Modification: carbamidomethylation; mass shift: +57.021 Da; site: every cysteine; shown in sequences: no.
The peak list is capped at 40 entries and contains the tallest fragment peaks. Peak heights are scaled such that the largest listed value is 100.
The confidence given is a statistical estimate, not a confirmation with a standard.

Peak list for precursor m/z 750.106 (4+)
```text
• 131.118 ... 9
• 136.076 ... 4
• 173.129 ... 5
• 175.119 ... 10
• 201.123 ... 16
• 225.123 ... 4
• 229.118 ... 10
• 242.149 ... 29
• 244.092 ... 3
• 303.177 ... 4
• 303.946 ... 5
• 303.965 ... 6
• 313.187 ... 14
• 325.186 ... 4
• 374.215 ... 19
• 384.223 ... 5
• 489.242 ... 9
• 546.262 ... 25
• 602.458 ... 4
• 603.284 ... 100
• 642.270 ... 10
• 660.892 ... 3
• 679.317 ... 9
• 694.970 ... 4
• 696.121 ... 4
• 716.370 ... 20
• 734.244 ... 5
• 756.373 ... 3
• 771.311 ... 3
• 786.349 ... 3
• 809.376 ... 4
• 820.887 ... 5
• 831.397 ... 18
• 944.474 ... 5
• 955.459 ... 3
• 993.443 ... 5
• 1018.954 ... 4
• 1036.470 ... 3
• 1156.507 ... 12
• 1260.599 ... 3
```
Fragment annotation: y7 603.284; b2 242.149; y6 546.262; y8 716.370; y4 374.215; y9 831.397; int(SL) 201.123; b3 313.187; int(LD) 229.118; y1 175.119; y5 489.242; y15^2 679.317; y10 944.474; int(SL-28) 173.129; b16^2 820.887; b4 384.223; b2-17 225.123; b21-17^2 1018.954; y3 303.177; y22^2 1036.470; b15^2 756.373; int(NE) 244.092
Putative peptide: LQAALDNEAGGRPAM[+15.9949]EPGN[+0.9840]GSLDLGGDAAGR [very likely, 90%]
Formula: C121H197N39O48S | Protein match: Heterogeneous nuclear ribonucleoprotein U (Hnrnpu, Q8VEK3) | Species: Mus musculus | Order not fixed by the main ion series: L1-Q2, L5-A9, G10-M15, P17-S21, A29-G30

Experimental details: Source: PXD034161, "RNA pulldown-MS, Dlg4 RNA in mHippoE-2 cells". The sample was obtained from Mus musculus. The study seeks RNA-binding proteins that prefer m6A-modified RNA, using a biotinylated RNA bait from a known m6A site in the Dlg4 (PSD-95) mRNA 3'-UTR. Lysates of a mouse hippocampal cell line were pulled down with m6A-RNA, unmodified A-RNA or no RNA, and the eluates were compared by proteomics. Conditions of this sample: strain: mHippoE-2; material: hippocampal cell line lysate; extract: RNA pulldown, streptavidin-agarose, biotin elution. Proteins were subjected to digestion with trypsin. Mass spectrometer used: Q Exactive HF.